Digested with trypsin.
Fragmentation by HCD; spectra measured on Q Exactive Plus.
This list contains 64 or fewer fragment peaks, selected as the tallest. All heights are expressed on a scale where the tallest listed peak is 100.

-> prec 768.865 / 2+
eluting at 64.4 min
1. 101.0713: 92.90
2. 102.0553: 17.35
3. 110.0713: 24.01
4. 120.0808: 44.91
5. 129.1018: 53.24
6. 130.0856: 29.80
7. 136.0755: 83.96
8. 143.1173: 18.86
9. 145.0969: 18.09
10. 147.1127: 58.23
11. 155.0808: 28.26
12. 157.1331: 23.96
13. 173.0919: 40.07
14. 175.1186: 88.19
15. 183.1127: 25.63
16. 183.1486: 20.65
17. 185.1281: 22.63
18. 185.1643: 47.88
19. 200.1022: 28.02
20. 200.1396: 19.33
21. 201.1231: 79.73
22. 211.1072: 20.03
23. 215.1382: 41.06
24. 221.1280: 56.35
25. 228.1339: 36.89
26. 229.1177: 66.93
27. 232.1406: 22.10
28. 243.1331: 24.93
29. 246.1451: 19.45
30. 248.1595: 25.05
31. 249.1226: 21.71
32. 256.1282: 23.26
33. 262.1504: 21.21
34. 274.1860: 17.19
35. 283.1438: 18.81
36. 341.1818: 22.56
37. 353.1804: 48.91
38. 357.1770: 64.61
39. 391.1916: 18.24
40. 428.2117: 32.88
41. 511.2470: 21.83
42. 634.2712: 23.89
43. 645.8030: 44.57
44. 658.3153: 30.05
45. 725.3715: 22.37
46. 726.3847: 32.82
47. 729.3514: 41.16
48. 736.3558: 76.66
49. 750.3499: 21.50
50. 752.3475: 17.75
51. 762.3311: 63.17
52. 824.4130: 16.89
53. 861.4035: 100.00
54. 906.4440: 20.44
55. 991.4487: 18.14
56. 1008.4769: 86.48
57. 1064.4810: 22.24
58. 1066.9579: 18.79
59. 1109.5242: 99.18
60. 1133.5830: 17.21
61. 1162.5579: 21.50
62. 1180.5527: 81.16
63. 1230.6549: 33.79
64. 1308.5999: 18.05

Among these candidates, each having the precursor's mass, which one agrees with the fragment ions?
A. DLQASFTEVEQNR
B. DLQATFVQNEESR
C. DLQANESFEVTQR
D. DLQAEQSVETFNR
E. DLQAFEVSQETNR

B - DLQATFVQNEESR.

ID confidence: 99%
Assigned peaks: y1 (175.12), y2 (262.15), y3 (391.19), y5 (634.27), y6 (762.33), y7 (861.40), y8 (1008.48), y9 (1109.52), y10 (1180.55), y11 (1308.60), b2 (229.12), b3 (357.18), b4 (428.21), y8-17 (991.45), y10-18 (1162.56), y11-18(2+) (645.80), b2-18 (211.11), b5-18 (511.25), b6-18 (658.32), a2 (201.12), int. AT-28 (145.10), int. AT-18 (155.08), int. AT (173.09), int. QA (200.10), int. VQ-28 (200.14), int. TF-28 (221.13), int. VQ (228.13), int. TF (249.12), imm(Q) (101.07), imm(E) (102.06), imm(F) (120.08)